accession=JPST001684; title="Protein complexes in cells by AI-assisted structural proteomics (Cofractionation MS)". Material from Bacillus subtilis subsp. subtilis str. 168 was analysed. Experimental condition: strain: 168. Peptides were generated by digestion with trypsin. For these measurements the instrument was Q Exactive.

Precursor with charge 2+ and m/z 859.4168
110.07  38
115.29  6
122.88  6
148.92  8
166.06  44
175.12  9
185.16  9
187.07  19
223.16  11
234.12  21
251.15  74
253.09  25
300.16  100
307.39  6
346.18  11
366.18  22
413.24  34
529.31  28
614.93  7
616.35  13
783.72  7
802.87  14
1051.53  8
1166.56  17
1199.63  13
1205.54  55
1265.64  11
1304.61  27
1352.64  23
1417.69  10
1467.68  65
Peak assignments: 110.07: H immonium; 175.12: y1; 223.16: a2; 251.15: b2; 366.18: b3; 802.87: y13^2; 1051.53: y8; 1166.56: y9; 1265.64: y10; 1352.64: y11; 1467.68: y12
ID: IHDSVDFNIEMIER
Confidence: 0.99
Could also be: nothing close
Mods: none | Molecular formula: C74H116N20O25S | Mass error: +2.9 ppm | Explained intensity: 39% | Bonds covered: 7 of 13 | Source protein: Surfactin synthase subunit 1 (srfAA, P27206) | Location: 1130-1143 | Organism: Bacillus subtilis